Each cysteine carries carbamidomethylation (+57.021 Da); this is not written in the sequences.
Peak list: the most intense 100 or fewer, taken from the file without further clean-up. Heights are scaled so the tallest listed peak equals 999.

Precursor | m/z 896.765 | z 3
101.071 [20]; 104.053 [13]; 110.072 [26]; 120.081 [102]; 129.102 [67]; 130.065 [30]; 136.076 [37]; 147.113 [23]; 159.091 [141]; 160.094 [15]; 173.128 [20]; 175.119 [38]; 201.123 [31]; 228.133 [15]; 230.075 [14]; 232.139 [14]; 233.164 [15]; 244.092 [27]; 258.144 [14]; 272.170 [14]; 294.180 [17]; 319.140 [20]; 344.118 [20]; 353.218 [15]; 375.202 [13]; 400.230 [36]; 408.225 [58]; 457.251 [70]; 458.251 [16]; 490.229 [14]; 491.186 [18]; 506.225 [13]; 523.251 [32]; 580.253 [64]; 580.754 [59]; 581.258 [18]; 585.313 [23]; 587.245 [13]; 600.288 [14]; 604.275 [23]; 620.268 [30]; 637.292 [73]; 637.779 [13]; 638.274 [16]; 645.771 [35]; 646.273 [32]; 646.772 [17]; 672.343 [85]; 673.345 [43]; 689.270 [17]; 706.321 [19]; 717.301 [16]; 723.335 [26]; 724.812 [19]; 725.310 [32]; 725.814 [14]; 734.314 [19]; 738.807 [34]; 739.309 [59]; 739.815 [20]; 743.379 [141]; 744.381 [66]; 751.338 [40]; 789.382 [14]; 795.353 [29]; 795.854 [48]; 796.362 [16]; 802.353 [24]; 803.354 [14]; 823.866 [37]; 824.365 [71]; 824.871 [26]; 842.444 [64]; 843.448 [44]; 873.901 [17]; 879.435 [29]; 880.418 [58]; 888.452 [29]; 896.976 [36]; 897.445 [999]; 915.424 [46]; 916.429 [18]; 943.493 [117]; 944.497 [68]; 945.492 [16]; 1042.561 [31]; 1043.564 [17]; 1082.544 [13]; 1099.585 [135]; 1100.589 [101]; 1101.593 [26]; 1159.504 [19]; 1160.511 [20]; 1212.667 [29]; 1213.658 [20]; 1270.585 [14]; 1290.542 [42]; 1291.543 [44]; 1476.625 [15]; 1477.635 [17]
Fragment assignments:
175.12 y_1 +R
232.14 y_2 +G
400.23 y_4 +PA
457.25 y_5 +G
585.31 y_6 +Q
672.34 y_7 +S
743.38 y_8 +A
842.44 y_9 +V
943.49 y_10 +T
1042.56 y_11 +V
1099.59 y_12 +G
1212.67 y_13 +L
689.27 b_6
802.35 b_7 +I
915.42 b_8 +I
1159.50 b_10 +ED
580.25 b_10++
1290.54 b_11 +M
645.77 b_11++
1476.63 b_12 +W
738.81 b_12++
795.35 b_13++ +L
823.87 b_14++ +G
1082.54 y_12-NH3
173.13 VT-CO internal
201.12 VT internal
258.14 GVT internal
600.29 PDHHI internal
101.07 imm(Q)
104.05 imm(M)
110.07 imm(H)
159.09 imm(W)
160.09 imm(W) isotope
458.25 y_5 isotope
580.75 b_10++ isotope
581.26 b_10++ 2nd isotope
646.27 b_11++ isotope
646.77 b_11++ 2nd isotope
673.35 y_7 isotope
739.31 b_12++ isotope
739.82 b_12++ 2nd isotope
744.38 y_8 isotope
795.85 b_13++ isotope
796.36 b_13++ 2nd isotope
803.35 b_7 isotope
824.37 b_14++ isotope
824.87 b_14++ 2nd isotope
843.45 y_9 isotope
916.43 b_8 isotope
944.50 y_10 isotope
1043.56 y_11 isotope
1100.59 y_12 isotope
1101.59 y_12 2nd isotope
1160.51 b_10 isotope
1291.54 b_11 isotope
1477.64 b_12 isotope
Possible identities:
* SDPDHHIIEDMWLGVTVASQGPAGR	0.99
Explained intensity: 52%
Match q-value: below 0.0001
Neutral mass: 2687.273 Da
Order not shown by the fragments: S1-H6, E9-D10, P22-A23

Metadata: The biological material was derived from Mus musculus. The sample: genotype: wild type; material: lung; extract: integral membrane fraction (carbonate-extracted); time: adult. Enzymatic digestion was performed using trypsin.